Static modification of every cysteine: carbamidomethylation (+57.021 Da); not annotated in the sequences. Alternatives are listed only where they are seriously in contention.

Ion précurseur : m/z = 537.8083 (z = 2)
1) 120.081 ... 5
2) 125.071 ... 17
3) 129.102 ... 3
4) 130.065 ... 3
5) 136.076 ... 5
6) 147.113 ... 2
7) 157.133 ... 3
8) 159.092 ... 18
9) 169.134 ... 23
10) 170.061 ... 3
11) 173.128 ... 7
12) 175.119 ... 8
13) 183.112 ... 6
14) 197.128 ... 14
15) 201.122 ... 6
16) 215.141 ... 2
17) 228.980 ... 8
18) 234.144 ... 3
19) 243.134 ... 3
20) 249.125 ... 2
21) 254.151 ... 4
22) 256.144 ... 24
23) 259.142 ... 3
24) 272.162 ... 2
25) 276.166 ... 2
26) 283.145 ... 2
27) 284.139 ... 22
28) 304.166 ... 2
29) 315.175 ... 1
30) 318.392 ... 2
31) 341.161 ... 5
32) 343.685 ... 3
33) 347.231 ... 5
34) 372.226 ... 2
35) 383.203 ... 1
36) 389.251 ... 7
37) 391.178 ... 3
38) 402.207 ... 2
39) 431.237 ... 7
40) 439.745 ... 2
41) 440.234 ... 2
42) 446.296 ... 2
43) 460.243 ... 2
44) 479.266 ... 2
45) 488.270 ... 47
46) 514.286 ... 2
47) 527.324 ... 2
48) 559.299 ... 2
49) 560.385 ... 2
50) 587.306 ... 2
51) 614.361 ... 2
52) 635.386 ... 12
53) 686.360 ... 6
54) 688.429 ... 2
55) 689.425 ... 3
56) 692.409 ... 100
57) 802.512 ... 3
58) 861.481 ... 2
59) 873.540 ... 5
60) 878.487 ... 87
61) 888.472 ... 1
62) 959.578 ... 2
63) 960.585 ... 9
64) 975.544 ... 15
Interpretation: VPWGFVITR, secure
Theoretical neutral mass: 1073.6022 Da
Matched intensity: 76%
Backbone bonds with an ion: 8 of 8
Residues the ladder does not order: none
Identified fragments:
y1 175.119
y2 276.166
y3 389.251
y5 635.386
y6 692.409
y7 878.487
y7++ 439.745
y8 975.544
y8++ 488.270
b2 197.128
b3 383.203
b4 440.234
b5 587.306
b6 686.360
y2-NH3 259.142
y3-NH3 372.226
y7-NH3++ 431.237
y8-H2O++ 479.266
a2 169.134
a5 559.299
int(PW-CO) 256.144
int(PW) 284.139
int(GFV) 304.166
int(PWG) 341.161
int(WGF) 391.178
Imm-F 120.081
Imm-W 159.092

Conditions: Experimental condition: organism: Metallosphaera javensis and Candidatus Micrarchaeota ARM-1; material: whole cells; treatment: co-culture with symbiont ARM-1. The sample was digested using trypsin. Acquisition details: instrument Orbitrap Exploris 480, fragmentation HCD.